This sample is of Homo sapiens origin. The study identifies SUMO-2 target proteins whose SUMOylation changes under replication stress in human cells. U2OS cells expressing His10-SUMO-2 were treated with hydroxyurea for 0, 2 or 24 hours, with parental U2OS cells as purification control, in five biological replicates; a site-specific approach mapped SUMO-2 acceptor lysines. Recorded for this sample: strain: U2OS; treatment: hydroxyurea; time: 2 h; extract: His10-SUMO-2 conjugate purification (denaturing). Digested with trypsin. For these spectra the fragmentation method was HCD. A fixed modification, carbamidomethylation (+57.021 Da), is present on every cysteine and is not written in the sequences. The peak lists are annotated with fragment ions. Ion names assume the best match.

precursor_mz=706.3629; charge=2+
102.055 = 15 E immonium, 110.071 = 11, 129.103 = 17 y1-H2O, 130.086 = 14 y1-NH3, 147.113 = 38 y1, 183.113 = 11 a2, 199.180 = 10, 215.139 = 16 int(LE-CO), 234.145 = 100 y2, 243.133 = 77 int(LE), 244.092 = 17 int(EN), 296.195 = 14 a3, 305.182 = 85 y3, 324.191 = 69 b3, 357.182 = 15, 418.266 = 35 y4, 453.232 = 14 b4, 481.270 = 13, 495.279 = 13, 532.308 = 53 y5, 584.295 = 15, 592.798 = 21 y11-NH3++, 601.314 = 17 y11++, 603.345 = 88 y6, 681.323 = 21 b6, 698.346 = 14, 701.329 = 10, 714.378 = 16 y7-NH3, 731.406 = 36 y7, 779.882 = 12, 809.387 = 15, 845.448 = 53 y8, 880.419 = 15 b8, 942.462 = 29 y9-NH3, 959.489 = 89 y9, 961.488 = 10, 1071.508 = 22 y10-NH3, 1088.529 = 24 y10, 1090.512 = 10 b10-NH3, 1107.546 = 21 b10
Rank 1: (pyro)-QVLENNQANLASK
P(correct): 0.99
Other candidates: n/a
Calculated monoisotopic mass: 1410.7103 Da; Matched intensity: 88%; Species: Homo sapiens